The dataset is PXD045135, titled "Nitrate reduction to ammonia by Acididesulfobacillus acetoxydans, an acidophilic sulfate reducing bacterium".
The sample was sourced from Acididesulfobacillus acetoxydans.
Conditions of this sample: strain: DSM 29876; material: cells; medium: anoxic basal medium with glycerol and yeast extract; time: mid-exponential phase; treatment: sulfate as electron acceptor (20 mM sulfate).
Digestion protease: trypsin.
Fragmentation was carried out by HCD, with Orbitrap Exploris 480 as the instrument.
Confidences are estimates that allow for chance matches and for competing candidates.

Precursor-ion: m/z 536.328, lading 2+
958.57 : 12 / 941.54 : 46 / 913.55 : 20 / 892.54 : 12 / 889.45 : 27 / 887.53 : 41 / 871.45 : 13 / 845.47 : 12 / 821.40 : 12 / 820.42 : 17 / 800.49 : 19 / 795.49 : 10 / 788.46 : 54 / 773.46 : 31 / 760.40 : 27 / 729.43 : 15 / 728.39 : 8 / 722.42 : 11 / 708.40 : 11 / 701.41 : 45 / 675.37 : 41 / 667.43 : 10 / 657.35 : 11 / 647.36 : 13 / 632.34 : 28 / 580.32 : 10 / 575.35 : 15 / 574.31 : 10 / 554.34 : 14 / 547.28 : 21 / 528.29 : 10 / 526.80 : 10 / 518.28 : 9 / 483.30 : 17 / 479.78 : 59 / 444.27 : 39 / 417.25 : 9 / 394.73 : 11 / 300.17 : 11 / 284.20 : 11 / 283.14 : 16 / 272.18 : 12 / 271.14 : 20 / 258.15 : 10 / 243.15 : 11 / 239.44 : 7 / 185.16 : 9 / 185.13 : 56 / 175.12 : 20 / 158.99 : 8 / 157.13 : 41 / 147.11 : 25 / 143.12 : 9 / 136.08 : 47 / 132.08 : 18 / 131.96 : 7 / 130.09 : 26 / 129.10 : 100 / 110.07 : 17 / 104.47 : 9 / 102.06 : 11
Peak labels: 147.11: y1, 547.28: y5, 675.37: y6, 788.46: y7, 394.73: y7++, 887.53: y8, 444.27: y8++, 958.57: y9, 479.78: y9++, 185.13: b2, 284.20: b3, 129.10: y1-H2O, 130.09: y1-NH3, 258.15: y2-H2O, 941.54: y9-NH3, 157.13: a2, 102.06: imm. E
Peptide call: IAVLKEAAEK - very strong
Modified residues: none
Chemical formula: C48H86N12O15
Cleavages seen: 6 of 9
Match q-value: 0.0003
Observed mass: 1070.641 Da
Order not fixed by the main ion series: E6-E9